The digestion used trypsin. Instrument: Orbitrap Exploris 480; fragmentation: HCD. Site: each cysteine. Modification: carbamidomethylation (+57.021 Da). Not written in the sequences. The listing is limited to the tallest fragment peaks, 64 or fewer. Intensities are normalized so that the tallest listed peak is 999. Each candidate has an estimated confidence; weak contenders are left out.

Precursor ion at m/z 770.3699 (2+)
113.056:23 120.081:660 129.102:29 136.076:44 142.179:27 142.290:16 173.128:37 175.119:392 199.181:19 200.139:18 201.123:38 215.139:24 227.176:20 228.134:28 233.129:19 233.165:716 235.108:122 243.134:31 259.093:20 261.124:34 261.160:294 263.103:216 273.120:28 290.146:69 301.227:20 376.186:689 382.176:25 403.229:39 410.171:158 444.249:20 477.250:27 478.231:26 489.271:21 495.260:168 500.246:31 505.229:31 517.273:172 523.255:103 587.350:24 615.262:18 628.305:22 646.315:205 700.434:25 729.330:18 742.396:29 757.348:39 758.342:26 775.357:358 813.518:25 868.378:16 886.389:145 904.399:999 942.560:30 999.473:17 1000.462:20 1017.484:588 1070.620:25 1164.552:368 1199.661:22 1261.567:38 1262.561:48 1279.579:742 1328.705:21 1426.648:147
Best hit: IFDFIEEENIDR, probability 99%
PTMs: none
Molecular formula: C69H102N16O24
Calculated monoisotopic mass: 1538.7253 Da
Precursor mass error: -0.0 ppm
Backbone bonds with an ion: 11 of 11
What each peak is: 120.081 Imm-F, 175.119 y1, 200.139 internal NI-28, 215.139 internal IE-28, 228.134 internal NI, 233.165 a2, 235.108 internal FD-28, 243.134 internal IE, 259.093 internal EE, 261.160 b2, 263.103 internal FD, 273.120 y2-17, 290.146 y2, 376.186 b3, 403.229 y3, 410.171 internal FDF, 495.260 a4, 500.246 y4-17, 505.229 internal DFIE, 517.273 y4, 523.255 b4, 628.305 y5-18, 646.315 y5, 757.348 y6-18, 775.357 y6, 886.389 y7-18, 904.399 y7, 999.473 y8-18, 1000.462 y8-17, 1017.484 y8, 1164.552 y9, 1261.567 y10-18, 1262.561 y10-17, 1279.579 y10, 1426.648 y11